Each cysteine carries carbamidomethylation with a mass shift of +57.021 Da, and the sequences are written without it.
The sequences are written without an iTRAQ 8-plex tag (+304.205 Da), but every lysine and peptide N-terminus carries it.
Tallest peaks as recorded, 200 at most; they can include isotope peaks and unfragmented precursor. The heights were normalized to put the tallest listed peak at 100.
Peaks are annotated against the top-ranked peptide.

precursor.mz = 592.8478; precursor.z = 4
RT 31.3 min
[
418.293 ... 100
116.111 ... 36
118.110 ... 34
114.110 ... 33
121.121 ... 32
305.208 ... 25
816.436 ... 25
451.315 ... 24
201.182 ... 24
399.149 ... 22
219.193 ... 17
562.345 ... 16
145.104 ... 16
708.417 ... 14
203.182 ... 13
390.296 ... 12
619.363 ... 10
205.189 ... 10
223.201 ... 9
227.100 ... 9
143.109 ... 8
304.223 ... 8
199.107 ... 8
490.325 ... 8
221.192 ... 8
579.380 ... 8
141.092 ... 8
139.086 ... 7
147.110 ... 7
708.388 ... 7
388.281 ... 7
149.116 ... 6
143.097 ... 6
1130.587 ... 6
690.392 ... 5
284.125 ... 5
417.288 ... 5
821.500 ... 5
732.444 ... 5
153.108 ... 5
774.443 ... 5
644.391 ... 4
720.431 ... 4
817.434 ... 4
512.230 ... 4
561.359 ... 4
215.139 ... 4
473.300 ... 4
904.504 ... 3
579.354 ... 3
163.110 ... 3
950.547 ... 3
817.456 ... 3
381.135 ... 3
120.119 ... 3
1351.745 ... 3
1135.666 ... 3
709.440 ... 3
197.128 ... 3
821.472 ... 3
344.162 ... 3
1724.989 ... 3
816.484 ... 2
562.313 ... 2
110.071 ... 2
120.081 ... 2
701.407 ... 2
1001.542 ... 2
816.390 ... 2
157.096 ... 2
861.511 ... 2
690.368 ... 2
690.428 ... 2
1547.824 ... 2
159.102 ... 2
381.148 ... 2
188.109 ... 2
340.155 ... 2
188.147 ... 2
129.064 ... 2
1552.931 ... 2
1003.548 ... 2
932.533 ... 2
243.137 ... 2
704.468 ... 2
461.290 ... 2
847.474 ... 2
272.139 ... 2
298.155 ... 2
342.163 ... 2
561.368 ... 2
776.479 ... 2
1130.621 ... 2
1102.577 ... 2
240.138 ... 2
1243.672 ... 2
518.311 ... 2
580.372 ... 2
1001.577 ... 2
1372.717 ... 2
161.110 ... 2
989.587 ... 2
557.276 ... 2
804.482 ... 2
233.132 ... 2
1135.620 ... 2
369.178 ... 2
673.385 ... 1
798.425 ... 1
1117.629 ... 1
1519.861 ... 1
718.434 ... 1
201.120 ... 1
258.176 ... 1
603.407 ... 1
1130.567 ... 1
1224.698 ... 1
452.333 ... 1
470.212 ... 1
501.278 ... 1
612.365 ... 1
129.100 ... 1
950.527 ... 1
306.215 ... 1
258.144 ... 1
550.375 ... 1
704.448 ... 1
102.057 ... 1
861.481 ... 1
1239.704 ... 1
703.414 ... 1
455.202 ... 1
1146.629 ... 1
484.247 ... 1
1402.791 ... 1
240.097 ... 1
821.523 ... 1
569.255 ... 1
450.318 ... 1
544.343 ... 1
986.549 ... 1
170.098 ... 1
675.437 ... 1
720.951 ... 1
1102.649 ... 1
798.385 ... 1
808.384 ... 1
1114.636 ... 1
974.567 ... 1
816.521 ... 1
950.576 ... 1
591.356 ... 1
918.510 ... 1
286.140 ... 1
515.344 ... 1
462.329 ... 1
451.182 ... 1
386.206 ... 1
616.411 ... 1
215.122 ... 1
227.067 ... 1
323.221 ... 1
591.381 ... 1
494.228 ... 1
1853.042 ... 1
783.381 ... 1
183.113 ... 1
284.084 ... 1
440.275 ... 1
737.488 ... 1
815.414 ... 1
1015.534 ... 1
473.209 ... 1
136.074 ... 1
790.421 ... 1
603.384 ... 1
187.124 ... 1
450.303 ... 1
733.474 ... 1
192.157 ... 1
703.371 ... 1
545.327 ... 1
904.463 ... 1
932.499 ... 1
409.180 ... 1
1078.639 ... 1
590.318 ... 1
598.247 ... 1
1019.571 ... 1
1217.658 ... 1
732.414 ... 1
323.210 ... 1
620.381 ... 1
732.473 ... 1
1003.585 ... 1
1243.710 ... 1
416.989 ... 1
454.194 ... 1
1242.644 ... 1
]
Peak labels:
451.315  y1
579.380  y2
708.417  y3
821.500  y4
950.547  y5
720.431  y7^2+
1552.931  y8
518.311  y8^3+
1724.989  y10
418.293  b1
515.344  b2
644.391  b3
701.407  b4
816.436  b5
986.549  b7
774.443  b9^2+
561.359  y2-H2O
562.345  y2-NH3
690.392  y3-H2O
804.482  y4-NH3
932.533  y5-H2O
918.510  y11-H2O^2+
798.425  b5-H2O
950.527  b12-H2O^2+
390.296  a1
284.125  int. PEG
286.140  int. GDL
399.149  int. PEGD
512.230  int. PEGDL
569.255  int. PEGDLG
603.407  int. LGK
718.434  int. DLGK
305.208  tag ion
114.110  reporter
116.111  reporter
118.110  reporter
120.119  reporter
121.121  reporter
306.215  tag ion 13C
817.434  b5 13C
Proposed peptide: LPEGDLGKEIEQK (confidence 99%)
Mods: only the fixed ones; Molecular formula: C84[13C]21H178N25[15N]3O32; Error: -6.6 ppm; Explained intensity: 51%; Backbone bonds with an ion: 12 of 12; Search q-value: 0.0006; From protein: Eukaryotic translation initiation factor 5A (EIF5A, A0ABI7XWN2); Protein positions: 162-174; Protein's organism: Felis catus; Observed mass: 2367.362 Da; Order not fixed by the main ion series: none

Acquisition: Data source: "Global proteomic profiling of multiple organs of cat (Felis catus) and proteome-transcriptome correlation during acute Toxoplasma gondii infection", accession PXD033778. Sample from Felis catus. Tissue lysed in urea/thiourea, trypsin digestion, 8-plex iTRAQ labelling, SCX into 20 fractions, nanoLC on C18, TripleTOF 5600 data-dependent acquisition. Experimental condition: time: 7 days post-infection. Digested with trypsin. MS/MS acquired on TripleTOF 5600.